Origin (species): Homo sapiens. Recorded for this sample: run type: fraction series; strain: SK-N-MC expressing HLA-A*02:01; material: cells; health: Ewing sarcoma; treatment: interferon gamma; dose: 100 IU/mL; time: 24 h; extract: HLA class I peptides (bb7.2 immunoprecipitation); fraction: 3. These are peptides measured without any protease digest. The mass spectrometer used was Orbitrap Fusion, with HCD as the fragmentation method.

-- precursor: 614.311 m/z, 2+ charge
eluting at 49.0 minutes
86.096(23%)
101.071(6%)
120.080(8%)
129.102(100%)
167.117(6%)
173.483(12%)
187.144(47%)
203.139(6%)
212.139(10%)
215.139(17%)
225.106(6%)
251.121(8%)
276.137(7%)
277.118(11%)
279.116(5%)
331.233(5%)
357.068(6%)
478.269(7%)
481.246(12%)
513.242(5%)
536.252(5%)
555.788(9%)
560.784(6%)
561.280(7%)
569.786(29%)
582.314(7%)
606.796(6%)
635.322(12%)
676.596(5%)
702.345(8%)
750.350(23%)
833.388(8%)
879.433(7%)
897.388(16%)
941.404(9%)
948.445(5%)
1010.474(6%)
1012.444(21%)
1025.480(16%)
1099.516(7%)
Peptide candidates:
#1 KMFEVDM[+15.9949]KIA - 99%
Elemental formula: C54H90N12O16S2 | Backbone bonds with an ion: 7 of 9 | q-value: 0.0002 | Neutral mass: 1226.607 Da | Order not fixed by the main ion series: M2-E4
Assigned peaks: imm L/I 86.096 | imm F 120.080 | y2 203.139 | y3 331.233 | y4 478.269 | b8 2+ 513.242 | b4 536.252 | b9-H2O 2+ 560.784 | b9 2+ 569.786 | precursor-CH4SO 2+ 582.314 | b5 635.322 | b6 750.350 | b7-CH4SO 833.388 | b7 897.388 | b8 1025.480 | y9 1099.516